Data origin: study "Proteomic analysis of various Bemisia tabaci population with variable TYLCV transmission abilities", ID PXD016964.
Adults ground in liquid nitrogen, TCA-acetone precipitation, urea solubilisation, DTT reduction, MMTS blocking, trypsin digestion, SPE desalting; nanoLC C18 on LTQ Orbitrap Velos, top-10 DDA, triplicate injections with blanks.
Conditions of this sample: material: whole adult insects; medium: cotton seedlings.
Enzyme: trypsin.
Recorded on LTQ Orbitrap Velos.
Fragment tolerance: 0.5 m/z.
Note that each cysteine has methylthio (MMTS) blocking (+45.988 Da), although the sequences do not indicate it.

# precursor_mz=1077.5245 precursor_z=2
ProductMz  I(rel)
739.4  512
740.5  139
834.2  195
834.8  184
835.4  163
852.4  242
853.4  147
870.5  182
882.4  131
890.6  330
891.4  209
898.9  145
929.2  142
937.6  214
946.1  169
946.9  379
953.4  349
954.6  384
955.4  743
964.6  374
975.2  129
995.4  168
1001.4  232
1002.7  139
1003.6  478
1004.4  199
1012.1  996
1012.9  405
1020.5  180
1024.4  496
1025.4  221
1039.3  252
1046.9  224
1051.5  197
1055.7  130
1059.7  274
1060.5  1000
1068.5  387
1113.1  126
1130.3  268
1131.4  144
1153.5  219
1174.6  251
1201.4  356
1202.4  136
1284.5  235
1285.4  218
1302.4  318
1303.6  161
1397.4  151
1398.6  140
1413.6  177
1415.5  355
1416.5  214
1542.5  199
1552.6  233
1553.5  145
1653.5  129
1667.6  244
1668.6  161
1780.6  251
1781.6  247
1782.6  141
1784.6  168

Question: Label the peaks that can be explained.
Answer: y6 739.4, y6 M+1 740.5, y7 or b7-H2O 852.4, y8 953.4, b8 1001.4, b17(2+) 1012.1, y17(2+) 1020.5, y9 1024.4, y9 M+1 1025.4, precursor-H2O(2+) 1068.5, b9 1130.3, b9 M+1 1131.4, y10 1153.5, b10 1201.4, b10 M+1 1202.4, y11 1284.5, b11 1302.4, y12 1413.6, b12 1415.5, b12 M+1 1416.5, y13 1542.5, b13 1552.6, b13 M+1 1553.5, b14 1667.6, b14 M+1 1668.6, b15 1780.6, b15 M+1 1781.6

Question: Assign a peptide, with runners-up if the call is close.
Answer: NKQLQEEMEATLHDIQNI [firm, 99%]

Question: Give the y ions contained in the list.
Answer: y6, y8, y9, y10, y11, y12, y13 and y17.

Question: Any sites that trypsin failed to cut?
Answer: It contains 1, located after K2.

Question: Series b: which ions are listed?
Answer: b8, b9, b10, b11, b12, b13, b14, b15 and b17.